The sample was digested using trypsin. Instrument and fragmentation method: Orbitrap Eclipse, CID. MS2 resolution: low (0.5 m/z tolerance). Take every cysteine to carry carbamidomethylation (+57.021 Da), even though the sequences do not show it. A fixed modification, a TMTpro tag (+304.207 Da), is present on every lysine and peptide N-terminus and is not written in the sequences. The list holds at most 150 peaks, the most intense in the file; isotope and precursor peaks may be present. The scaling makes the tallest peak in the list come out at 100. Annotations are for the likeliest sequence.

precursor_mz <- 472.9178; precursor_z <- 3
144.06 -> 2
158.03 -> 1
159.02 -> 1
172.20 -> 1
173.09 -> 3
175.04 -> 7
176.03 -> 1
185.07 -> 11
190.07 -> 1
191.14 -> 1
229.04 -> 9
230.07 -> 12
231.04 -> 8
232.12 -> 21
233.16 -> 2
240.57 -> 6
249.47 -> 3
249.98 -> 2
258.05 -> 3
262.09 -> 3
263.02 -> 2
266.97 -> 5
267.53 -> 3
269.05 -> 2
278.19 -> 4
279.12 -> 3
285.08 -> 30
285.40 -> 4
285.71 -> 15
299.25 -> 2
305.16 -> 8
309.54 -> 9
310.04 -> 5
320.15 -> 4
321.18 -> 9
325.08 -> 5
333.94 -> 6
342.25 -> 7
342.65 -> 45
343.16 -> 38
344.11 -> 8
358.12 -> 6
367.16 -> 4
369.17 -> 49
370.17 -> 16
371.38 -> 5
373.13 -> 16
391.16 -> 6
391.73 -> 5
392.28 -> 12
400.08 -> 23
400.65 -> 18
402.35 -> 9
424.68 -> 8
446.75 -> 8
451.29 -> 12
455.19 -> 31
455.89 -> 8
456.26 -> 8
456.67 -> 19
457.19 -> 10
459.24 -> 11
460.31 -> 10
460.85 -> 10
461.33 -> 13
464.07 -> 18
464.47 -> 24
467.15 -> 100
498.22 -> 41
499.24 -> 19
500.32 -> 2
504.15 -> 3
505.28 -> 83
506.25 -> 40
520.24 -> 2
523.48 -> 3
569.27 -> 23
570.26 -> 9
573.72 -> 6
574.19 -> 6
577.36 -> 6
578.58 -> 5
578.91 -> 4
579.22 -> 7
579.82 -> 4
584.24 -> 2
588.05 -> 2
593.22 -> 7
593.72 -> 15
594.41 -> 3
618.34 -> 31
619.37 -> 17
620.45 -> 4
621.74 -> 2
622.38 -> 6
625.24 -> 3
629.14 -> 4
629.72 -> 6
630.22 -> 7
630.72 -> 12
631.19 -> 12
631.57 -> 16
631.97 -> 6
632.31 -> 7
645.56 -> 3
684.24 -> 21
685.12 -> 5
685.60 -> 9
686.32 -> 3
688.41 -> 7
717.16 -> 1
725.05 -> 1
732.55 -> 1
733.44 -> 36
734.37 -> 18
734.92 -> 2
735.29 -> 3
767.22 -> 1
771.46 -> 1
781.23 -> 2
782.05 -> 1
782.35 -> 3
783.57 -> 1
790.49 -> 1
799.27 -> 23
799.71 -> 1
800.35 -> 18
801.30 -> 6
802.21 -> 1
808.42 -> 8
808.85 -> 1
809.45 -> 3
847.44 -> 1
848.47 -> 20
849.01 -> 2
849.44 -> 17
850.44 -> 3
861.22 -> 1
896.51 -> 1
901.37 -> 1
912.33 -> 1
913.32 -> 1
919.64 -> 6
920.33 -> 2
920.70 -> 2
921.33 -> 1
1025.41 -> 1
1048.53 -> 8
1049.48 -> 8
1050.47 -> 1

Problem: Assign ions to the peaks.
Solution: 175.04 -> y1 +R; 232.12 -> y2 +G; 369.17 -> y3 +H; 498.22 -> y4 +E; 569.27 -> y5 +A; 285.08 -> y5(2+); 684.24 -> y6 +D; 342.65 -> y6(2+); 229.04 -> y6(3+); 799.27 -> y7 +D; 400.08 -> y7(2+); 456.67 -> y8(2+) +L; 392.28 -> b1 +S; 505.28 -> b2 +L; 618.34 -> b3 +L; 733.44 -> b4 +D; 848.47 -> b5 +D; 424.68 -> b5(2+); 1048.53 -> b7 +AE; 451.29 -> b6-18(2+); 467.15 -> precursor-18(3+); 370.17 -> y3 13C; 499.24 -> y4 13C; 570.26 -> y5 13C; 685.12 -> y6 13C; 734.37 -> b4 13C

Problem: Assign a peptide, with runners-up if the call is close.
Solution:
1. SLLDDAEHGR: 0.99

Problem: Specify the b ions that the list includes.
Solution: b1, b2, b3, b4, b5 and b7.